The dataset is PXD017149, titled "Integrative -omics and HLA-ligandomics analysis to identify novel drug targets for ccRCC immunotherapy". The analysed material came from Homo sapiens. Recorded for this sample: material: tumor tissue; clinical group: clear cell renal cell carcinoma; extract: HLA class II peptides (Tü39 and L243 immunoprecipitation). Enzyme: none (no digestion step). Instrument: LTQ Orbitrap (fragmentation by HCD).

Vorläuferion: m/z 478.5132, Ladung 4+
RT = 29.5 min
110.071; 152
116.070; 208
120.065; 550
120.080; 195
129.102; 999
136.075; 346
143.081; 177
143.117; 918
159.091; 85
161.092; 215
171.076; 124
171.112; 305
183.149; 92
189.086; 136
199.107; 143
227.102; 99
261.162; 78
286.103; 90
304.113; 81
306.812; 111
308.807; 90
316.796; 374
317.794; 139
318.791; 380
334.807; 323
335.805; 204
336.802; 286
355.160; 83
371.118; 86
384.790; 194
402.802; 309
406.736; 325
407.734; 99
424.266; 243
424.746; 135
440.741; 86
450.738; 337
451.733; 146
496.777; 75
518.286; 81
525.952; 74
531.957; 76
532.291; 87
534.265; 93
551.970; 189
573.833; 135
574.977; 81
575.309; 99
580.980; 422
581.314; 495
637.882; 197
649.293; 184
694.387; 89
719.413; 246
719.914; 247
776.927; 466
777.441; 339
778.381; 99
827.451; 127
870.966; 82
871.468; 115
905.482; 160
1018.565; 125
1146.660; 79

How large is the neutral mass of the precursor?
The neutral mass is 1910.024 Da, from (m/z − 1.00728) × 4.

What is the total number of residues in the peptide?
The peptide is 16 residues long.

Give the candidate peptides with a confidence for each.
AVSTDYKKLKKDRPDF
Chance of being right: 0.99

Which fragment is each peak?
y4 at 534.265; y5 at 649.293; y7 at 905.482; y8 at 1018.565; y9 at 1146.660; y9(2+) at 573.833; y10(2+) at 637.882; y11(2+) at 719.413; y12(2+) at 776.927; y12(3+) at 518.286; y13(2+) at 827.451; y13(3+) at 551.970; y14(2+) at 870.966; y14(3+) at 580.980; b2 at 171.112; a2 at 143.117; STD-H2O internal at 286.103; STD internal at 304.113; imm. F at 120.080; imm. Y at 136.075; y14(3+)+i at 581.314; y11(2+)+i at 719.914; y14(2+)+i at 871.468

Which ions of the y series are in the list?
y4, y5, y7, y8, y9, y10, y11, y12, y13 and y14.

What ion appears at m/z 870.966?
You are looking at y14(2+) at m/z 870.966, which corresponds to the last 14 residues (STDYKKLKKDRPDF), charge 2+.

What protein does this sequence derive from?
NADH dehydrogenase [ubiquinone] 1 alpha subcomplex subunit 4-like 2 (NDUFA4L2, Q9NRX3), residues 72 to 87.